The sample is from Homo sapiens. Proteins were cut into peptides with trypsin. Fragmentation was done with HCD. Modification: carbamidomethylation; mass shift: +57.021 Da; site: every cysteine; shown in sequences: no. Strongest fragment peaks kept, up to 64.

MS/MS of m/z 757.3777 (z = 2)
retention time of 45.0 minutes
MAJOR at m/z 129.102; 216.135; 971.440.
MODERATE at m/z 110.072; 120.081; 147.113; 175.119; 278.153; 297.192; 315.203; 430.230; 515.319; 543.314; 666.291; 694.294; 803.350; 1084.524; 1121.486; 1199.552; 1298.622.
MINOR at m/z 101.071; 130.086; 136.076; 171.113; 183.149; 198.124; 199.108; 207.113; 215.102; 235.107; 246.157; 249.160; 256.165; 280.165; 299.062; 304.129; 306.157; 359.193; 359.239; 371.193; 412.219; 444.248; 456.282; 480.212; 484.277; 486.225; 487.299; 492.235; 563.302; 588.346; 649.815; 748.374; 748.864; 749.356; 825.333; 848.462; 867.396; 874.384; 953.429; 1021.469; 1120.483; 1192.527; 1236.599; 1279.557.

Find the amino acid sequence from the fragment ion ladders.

Converting the precursor at m/z 757.3777 (2+) to neutral mass gives 1512.741 Da.

From a start of water plus a proton (19.018), the y ions read from the C-terminal end:
y1 147.113: +128.095 = K
y2 278.153: +131.040 = M
y4 480.212: +202.059 = a gap that could be A + M, or D + S
y5 666.291: +186.079 = W
y6 803.350: +137.059 = H
y7 874.384: +71.034 = A
y8 971.440: +97.056 = P
y9 1084.524: +113.084 = L/I
y10 1199.552: +115.028 = D
y11 1298.622: +99.070 = V
MH+ exceeds the last y ion by 215.13, corresponding to a gap that could be K + S

b ions read from the N-terminal end; the starting point is a proton (1.007):
b2 216.135: +215.128 = a gap that could be K + S
b3 315.203: +99.068 = V
b4 430.230: +115.027 = D
b5 543.314: +113.084 = L/I
b 848.462: +305.148 = an unread stretch
b 1236.599: +388.137 = an unread stretch
From the final b ion to the full peptide (MH+, water subtracted): 259.14 = a gap that could be K + M

Partial sequence: <gap 215.128>VDLPAHW<gap 202.059>MK. I and L are not distinguished.

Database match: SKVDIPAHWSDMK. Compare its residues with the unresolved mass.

- SK: calculated 215.127, observed 215.128
- SD: calculated 202.059, observed 202.059
Calculated mass 1512.739 Da; observed 1512.741 Da.

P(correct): 99%
Assignments:
147.11	y1
278.15	y2
480.21	y4
666.29	y5
803.35	y6
874.38	y7
971.44	y8
486.23	y8++
1084.52	y9
1199.55	y10
1298.62	y11
649.82	y11++
216.14	b2
315.20	b3
430.23	b4
543.31	b5
848.46	b8
1236.60	b11
129.10	y1-H2O
130.09	y1-NH3
953.43	y8-H2O
198.12	b2-H2O
199.11	b2-NH3
297.19	b3-H2O
412.22	b4-H2O
515.32	a5
748.37	precursor-H2O++
748.86	precursor-NH3++
215.10	internal VD
306.16	internal PAH
456.28	internal KVDI
492.24	internal PAHW
694.29	internal PAHWSD
110.07	imm(H)